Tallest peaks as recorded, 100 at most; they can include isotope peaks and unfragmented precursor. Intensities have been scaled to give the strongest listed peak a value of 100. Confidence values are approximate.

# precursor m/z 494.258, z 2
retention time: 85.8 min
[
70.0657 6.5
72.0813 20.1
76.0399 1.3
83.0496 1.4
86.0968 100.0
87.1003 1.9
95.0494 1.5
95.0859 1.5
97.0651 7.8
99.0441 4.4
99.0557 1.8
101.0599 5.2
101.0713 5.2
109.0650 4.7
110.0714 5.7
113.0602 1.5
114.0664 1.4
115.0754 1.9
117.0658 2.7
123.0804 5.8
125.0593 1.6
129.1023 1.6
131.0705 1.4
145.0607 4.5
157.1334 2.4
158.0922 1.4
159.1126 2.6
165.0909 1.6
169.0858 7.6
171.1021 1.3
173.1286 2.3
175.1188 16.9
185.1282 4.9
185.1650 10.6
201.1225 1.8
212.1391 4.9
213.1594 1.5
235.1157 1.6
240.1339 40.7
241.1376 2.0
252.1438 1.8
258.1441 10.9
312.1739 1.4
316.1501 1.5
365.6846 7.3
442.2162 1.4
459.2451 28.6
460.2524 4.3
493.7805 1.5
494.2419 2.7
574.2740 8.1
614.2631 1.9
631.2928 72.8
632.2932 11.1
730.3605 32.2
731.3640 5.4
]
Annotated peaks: 175.1188 -> y1+ +R; 312.1739 -> y2+ +H; 459.2451 -> y3+ +F; 574.2740 -> y4+ +D; 730.3605 -> y5+ +R; 365.6846 -> y5++; 258.1441 -> b2+ +KE; 158.0922 -> y1-NH3+; 442.2162 -> y3-NH3+; 240.1339 -> b2-H2O+; 110.0714 -> Imm-H; 241.1376 -> b2-H2O+ isotope; 460.2524 -> y3+ isotope; 731.3640 -> y5+ isotope
First choice: KERDFHR
Estimated probability: 99%
Other contenders: none
Formula: C42H66N16O12
Calculated mass: 986.5046 Da
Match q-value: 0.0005
Precursor neutral mass: 986.501 Da

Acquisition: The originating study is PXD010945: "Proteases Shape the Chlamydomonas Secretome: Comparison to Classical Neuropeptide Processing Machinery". In terms of species, the sample is from Chlamydomonas reinhardtii. Sample details: material: soluble secretome of mating gametes; extract: SDS-PAGE gel slice, tryptic digest. The enzyme used for digestion was trypsin. Measurements were performed with Orbitrap Fusion as the instrument.